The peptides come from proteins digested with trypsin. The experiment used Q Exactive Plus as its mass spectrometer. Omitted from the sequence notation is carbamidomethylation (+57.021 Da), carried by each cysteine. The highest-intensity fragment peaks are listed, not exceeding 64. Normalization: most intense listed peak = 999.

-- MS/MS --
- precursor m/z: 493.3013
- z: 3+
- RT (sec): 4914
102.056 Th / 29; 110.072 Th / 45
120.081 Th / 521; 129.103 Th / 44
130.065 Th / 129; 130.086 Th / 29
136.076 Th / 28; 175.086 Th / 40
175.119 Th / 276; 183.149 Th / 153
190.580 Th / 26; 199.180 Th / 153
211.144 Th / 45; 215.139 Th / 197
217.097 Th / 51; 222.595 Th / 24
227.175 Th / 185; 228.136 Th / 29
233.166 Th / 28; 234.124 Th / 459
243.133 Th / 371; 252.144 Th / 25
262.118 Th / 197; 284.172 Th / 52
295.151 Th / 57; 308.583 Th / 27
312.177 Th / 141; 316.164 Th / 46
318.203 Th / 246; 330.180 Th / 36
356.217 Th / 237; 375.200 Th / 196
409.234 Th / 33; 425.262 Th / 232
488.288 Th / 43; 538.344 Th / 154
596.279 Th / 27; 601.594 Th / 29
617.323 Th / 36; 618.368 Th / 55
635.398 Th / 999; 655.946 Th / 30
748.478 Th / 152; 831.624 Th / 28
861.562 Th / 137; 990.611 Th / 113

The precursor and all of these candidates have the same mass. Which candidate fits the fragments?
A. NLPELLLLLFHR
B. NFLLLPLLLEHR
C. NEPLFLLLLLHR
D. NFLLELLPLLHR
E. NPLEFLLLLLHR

Candidate D. Compare the matched b and y ions: 3 for A, 6 for B, 4 for C, 13 for D and 4 for E.

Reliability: 99%
Annotation: immonium E (102.056); immonium H (110.072); immonium F (120.081); y1 (175.119); int(LP-28) (183.149); int(LL-28) (199.180); int(LP) (211.144); int(LE-28) (215.139); int(LL) (227.175); a2 (234.124); int(LE) (243.133); b2 (262.118); y2-17 (295.151); y2 (312.177); y5(2+) (318.203); int(LLE) (356.217); b3 (375.200); y3 (425.262); b4 (488.288); y4 (538.344); b5 (617.323); y5-17 (618.368); y5 (635.398); y6 (748.478); y7 (861.562); y8 (990.611)